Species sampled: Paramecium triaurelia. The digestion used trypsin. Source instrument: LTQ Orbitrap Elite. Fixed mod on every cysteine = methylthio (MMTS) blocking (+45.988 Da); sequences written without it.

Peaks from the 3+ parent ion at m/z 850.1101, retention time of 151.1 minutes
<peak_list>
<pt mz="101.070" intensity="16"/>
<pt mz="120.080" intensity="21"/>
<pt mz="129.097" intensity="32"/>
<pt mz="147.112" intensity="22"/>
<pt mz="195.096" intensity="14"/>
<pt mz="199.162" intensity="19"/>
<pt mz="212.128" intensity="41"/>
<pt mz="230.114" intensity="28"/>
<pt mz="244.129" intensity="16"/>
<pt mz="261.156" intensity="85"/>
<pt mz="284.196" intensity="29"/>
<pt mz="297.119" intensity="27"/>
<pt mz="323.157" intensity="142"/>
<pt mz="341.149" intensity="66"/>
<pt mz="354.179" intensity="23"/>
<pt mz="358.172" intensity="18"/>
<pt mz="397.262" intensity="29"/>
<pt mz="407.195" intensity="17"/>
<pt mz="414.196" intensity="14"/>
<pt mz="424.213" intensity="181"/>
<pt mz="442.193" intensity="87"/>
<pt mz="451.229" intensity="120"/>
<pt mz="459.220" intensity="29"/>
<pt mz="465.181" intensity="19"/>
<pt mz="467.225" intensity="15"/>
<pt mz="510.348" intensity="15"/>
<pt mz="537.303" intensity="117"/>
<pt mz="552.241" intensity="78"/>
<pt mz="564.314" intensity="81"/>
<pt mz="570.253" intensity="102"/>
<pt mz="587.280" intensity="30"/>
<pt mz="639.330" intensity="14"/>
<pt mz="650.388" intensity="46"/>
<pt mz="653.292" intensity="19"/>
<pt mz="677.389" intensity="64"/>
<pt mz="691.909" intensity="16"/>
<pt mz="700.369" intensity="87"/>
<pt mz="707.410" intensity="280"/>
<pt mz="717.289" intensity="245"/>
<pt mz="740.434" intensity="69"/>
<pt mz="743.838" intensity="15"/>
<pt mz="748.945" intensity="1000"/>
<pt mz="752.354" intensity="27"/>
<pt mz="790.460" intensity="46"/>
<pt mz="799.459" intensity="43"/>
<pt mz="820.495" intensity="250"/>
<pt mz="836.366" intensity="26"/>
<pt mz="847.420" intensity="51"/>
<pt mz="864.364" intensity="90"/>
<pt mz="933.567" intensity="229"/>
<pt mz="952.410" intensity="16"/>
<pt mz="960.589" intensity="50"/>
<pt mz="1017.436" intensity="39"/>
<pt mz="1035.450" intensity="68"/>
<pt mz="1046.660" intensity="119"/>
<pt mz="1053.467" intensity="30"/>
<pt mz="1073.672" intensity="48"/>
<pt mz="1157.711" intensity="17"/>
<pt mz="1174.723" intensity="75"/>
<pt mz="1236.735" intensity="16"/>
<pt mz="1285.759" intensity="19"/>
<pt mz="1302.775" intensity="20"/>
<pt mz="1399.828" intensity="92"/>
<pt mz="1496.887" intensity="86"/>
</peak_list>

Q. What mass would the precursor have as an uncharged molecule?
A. 2547.308 Da; that is (m/z − 1.00728) times 3.

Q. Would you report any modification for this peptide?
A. Yes, report cyclisation to pyroglutamate on the N-terminus and oxidation on M6.

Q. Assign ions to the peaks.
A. {"y13^2+": 748.945, "y6": 707.410, "y7": 820.495, "b6": 717.289, "y8": 933.567, "y3": 424.213, "internal PPQQ": 451.229, "y9": 1046.660, "y4": 537.303, "b5": 570.253, "y12": 1399.828, "b7": 864.364, "b4": 442.193, "y13": 1496.887, "y2": 261.156, "internal PPQQL": 564.314, "b5-18": 552.241, "y10": 1174.723, "y13-17^2+": 740.434, "b3": 341.149, "y14-18^2+": 790.460, "y5": 650.388, "y14^2+": 799.459, "internal ILG": 284.196, "internal TQTQ": 459.220, "internal TQ": 230.114, "a7": 836.366, "internal PQQ": 354.179, "y1": 147.112, "immonium F": 120.080, "y11": 1302.775, "y11-17": 1285.759, "b6-64": 653.292, "internal QTQ": 358.172, "y10-17": 1157.711, "y3-17": 407.195, "y12-17^2+": 691.909, "immonium Q": 101.070, "y2-17": 244.129, "a4": 414.196}

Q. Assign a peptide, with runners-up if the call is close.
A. (pyro)-QTQTQM(ox)FSTPPQQLILGIIYNK, 99%

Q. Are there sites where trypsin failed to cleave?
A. None.

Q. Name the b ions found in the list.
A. b3, b4, b5, b6 and b7.

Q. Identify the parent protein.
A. Uncharacterized protein (POCTA_138.1.T0710179, A0A8S1VPL6, Paramecium octaurelia), residues 377 to 398 (not unique: other genes encoding it, 3).